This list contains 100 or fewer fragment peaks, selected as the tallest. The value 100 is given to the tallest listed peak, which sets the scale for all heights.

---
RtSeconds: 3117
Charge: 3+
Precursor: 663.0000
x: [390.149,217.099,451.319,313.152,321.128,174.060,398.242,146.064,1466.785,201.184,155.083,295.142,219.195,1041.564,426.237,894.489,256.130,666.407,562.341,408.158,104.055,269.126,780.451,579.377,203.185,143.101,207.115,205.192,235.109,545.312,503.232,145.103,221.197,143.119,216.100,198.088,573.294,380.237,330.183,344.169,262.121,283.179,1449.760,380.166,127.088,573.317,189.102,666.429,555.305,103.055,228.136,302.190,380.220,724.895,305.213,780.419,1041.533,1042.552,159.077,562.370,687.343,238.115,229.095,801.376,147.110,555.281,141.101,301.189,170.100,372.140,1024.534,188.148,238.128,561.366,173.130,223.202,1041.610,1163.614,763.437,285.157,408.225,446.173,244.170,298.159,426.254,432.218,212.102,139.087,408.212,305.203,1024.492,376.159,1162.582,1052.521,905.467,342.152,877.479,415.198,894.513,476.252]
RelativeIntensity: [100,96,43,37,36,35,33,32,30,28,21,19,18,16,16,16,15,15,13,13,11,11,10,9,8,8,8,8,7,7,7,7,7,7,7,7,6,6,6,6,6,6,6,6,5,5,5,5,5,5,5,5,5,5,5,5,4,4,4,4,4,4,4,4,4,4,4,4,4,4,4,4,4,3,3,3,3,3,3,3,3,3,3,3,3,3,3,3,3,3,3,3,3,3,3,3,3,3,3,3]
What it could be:
1. [Acetyl]-MFSIPGTGIFNNSQK[iTRAQ8plex] 99%
Molecular formula: C82[13C]7H139N22[15N]O26S
Bond coverage: 10 of 14
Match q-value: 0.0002
Order not fixed by the main ion series: P5-I9
Fragment annotation:
m/z 104.055: immonium M
m/z 127.088: PG-CO internal
m/z 146.064: a1
m/z 155.083: PG internal
m/z 159.077: GT internal
m/z 174.060: b1
m/z 207.115: FS-CO internal
m/z 217.099: FS-H2O internal
m/z 229.095: NN internal
m/z 235.109: FS internal
m/z 256.130: PGT internal
m/z 262.121: FN internal
m/z 305.213: tag ion
m/z 313.152: PGTG internal
m/z 321.128: b2
m/z 376.159: FNN internal
m/z 380.166: a3
m/z 390.149: b3-H2O
m/z 408.158: b3
m/z 426.237: PGTGI internal
m/z 451.319: y1
m/z 503.232: b4-H2O
m/z 561.366: y2-H2O
m/z 562.341: y2-NH3
m/z 579.377: y2
m/z 666.407: y3
m/z 724.895: y11-H2O²⁺
m/z 763.437: y4-NH3
m/z 780.451: y4
m/z 877.479: y5-NH3
m/z 894.489: y5
m/z 1024.534: y6-NH3
m/z 1041.564: y6
m/z 1449.760: y11-NH3
m/z 1466.785: y11

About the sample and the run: The biological source of the sample is Arachis hypogaea. Recorded for this sample: run type: fraction series; material: shell; extract: high-pH reversed-phase peptide fraction; itraq channels: mixed treatment conditions. The enzyme used for digestion was trypsin. Acquisition was done on TripleTOF 5600.